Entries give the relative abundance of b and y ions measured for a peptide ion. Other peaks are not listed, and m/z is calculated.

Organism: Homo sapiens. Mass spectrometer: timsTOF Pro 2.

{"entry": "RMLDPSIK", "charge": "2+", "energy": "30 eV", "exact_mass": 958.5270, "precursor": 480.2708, "data": [[260.197,13,"y_2"],[288.149,15,"b_2"],[347.229,19,"y_3"],[401.233,11,"b_3"],[444.282,11,"y_4"],[516.260,100,"b_4"],[559.309,13,"y_5"],[613.313,17,"b_5"],[672.393,8,"y_6"],[700.345,25,"b_6"],[813.429,9,"b_7"]]}

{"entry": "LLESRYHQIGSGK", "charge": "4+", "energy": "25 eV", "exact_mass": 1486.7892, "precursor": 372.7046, "data": [[204.134,14,"y_2"],[291.166,22,"y_3"],[348.188,100,"y_4"],[443.250,21,"b_4"],[445.230,54,"y_8^2"],[461.272,57,"y_5"],[566.797,97,"y_10^2"],[589.330,32,"y_6"],[599.322,30,"b_10^2"],[599.351,23,"b_5"],[631.318,33,"y_11^2"],[726.389,24,"y_7"],[762.414,26,"b_6"],[889.453,26,"y_8"],[899.473,70,"b_7"]]}

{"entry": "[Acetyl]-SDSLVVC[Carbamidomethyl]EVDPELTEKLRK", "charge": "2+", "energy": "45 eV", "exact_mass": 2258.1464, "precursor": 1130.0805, "data": [[332.109,89,"b_3"],[445.193,100,"b_4"],[544.261,76,"b_5"],[643.330,46,"b_6"],[887.567,90,"y_7"],[1031.471,72,"b_9"],[1113.663,46,"y_9"],[1146.498,51,"b_10"],[1327.758,38,"y_11"]]}

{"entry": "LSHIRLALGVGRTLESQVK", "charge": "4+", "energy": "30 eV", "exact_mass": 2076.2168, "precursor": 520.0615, "data": [[338.182,42,"b_3"],[360.729,72,"b_6^2"],[461.272,49,"y_4"],[587.333,100,"y_11^2"],[590.314,53,"y_5"],[607.367,53,"b_5"],[643.875,65,"y_12^2"],[679.394,71,"y_13^2"],[703.398,43,"y_6"],[791.489,49,"b_7"],[804.446,34,"y_7"],[808.983,45,"b_15^2"],[852.499,27,"b_16^2"],[870.528,29,"y_16^2"],[916.529,66,"b_17^2"]]}

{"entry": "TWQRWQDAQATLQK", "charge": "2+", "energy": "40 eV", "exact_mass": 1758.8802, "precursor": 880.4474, "data": [[388.255,100,"y_3"],[489.303,52,"y_4"],[560.340,6,"y_5"],[572.294,49,"b_4"],[759.436,69,"y_7"],[874.463,19,"y_8"],[1001.459,21,"b_7"],[1200.554,40,"b_9"],[1271.592,24,"b_10"],[1372.639,31,"b_11"],[1485.723,8,"b_12"]]}

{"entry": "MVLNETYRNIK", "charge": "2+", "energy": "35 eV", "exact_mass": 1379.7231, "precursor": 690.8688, "data": [[231.116,46,"b_2"],[344.200,66,"b_3"],[458.243,39,"b_4"],[587.286,37,"b_5"],[693.404,30,"y_5"],[794.452,100,"y_6"],[923.495,18,"y_7"],[1037.537,36,"y_8"],[1121.541,23,"b_9"],[1150.621,29,"y_9"],[1234.625,57,"b_10"],[1249.690,31,"y_10"]]}

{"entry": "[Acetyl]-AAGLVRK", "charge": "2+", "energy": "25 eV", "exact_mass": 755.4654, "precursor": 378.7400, "data": [[242.114,60,"b_3"],[303.214,56,"y_2"],[402.282,57,"y_3"],[454.266,41,"b_5"],[515.366,95,"y_4"],[610.367,28,"b_6"],[643.425,100,"y_6"]]}

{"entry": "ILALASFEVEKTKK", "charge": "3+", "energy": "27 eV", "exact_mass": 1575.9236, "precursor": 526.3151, "data": [[227.175,14,"b_2"],[275.208,26,"y_2"],[298.213,30,"b_3"],[376.255,25,"y_3"],[411.297,16,"b_4"],[548.306,28,"y_9^2"],[583.824,57,"y_10^2"],[633.393,26,"y_5"],[640.366,54,"y_11^2"],[675.885,100,"y_12^2"],[732.427,71,"y_13^2"],[732.461,20,"y_6"],[861.504,34,"y_7"],[1008.572,12,"y_8"],[1095.604,17,"y_9"],[1166.642,18,"y_10"]]}

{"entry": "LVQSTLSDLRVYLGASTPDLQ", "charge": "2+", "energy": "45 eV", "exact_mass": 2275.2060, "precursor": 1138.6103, "data": [[375.187,54,"y_3"],[472.240,100,"y_4"],[731.357,91,"y_7"],[788.378,90,"y_8"],[1319.695,43,"y_12"],[1488.842,94,"b_13"]]}

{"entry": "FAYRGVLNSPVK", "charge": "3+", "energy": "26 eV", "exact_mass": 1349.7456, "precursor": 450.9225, "data": [[246.181,17,"y_2"],[343.234,35,"y_3"],[347.687,29,"b_6^2"],[404.229,22,"b_7^2"],[430.266,29,"y_4"],[485.296,32,"y_9^2"],[544.309,53,"y_5"],[566.827,100,"y_10^2"],[595.299,20,"b_5"],[602.346,99,"y_11^2"],[602.827,69,"b_11^2"],[657.393,20,"y_6"],[694.367,24,"b_6"],[807.451,22,"b_7"],[813.483,27,"y_8"],[921.494,17,"b_8"],[969.584,17,"y_9"],[1008.526,16,"b_9"]]}

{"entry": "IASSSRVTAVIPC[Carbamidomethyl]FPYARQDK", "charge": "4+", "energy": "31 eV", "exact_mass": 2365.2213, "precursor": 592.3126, "data": [[401.725,34,"b_8^2"],[439.230,15,"y_7^2"],[486.777,29,"b_10^2"],[512.764,24,"y_8^2"],[546.299,18,"y_4"],[591.846,39,"b_12^2"],[592.779,28,"y_9^2"],[602.326,13,"b_6"],[617.337,11,"y_5"],[641.306,100,"y_10^2"],[697.848,21,"y_11^2"],[701.394,17,"b_7"],[780.400,15,"y_6"],[873.479,20,"b_9"],[877.453,64,"y_7"],[972.547,22,"b_10"],[1024.521,8,"y_8"],[1048.041,23,"y_18^2"],[1085.631,8,"b_11"],[1184.552,12,"y_9"],[1281.604,30,"y_10"],[1394.688,10,"y_11"]]}

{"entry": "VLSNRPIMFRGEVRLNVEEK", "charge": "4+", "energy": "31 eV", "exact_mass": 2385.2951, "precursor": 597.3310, "data": [[276.155,41,"y_2"],[405.198,37,"y_3"],[456.260,16,"b_8^2"],[493.785,100,"y_8^2"],[504.266,52,"y_4"],[529.794,56,"b_9^2"],[570.336,44,"b_5"],[586.817,70,"y_10^2"],[607.845,66,"b_10^2"],[700.877,54,"b_12^2"],[731.393,26,"y_6"],[738.402,57,"y_12^2"],[803.922,42,"y_13^2"],[828.462,41,"b_14^2"],[908.991,72,"y_15^2"],[911.513,39,"b_8"],[986.563,26,"y_8"],[1058.582,72,"b_9"]]}

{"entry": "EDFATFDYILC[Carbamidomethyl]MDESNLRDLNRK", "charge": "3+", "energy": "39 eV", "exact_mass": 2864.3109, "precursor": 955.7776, "data": [[245.077,62,"b_2"],[392.145,71,"b_3"],[463.182,52,"b_4"],[514.802,26,"y_8^2"],[530.341,71,"y_4"],[558.318,62,"y_9^2"],[564.230,49,"b_5"],[680.352,76,"y_11^2"],[711.298,77,"b_6"],[745.873,55,"y_12^2"],[801.469,59,"y_6"],[825.888,100,"y_13^2"],[826.325,33,"b_7"],[882.430,70,"y_14^2"],[938.972,63,"y_15^2"],[989.389,51,"b_8"],[1020.504,52,"y_16^2"],[1078.017,88,"y_17^2"],[1102.473,28,"b_9"],[1151.551,68,"y_18^2"],[1202.075,47,"y_19^2"],[1237.594,72,"y_20^2"]]}

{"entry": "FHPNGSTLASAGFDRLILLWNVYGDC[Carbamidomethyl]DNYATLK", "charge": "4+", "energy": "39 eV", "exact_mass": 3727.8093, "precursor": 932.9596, "data": [[432.282,63,"y_4"],[550.240,74,"y_9^2"],[660.282,73,"y_11^2"],[709.816,83,"y_12^2"],[824.415,43,"y_7"],[892.958,80,"b_17^2"],[949.500,100,"b_18^2"],[1006.042,48,"b_19^2"],[1099.081,63,"b_20^2"],[1156.103,70,"b_21^2"],[1156.494,52,"y_10"],[1205.637,59,"b_22^2"],[1418.626,52,"y_12"]]}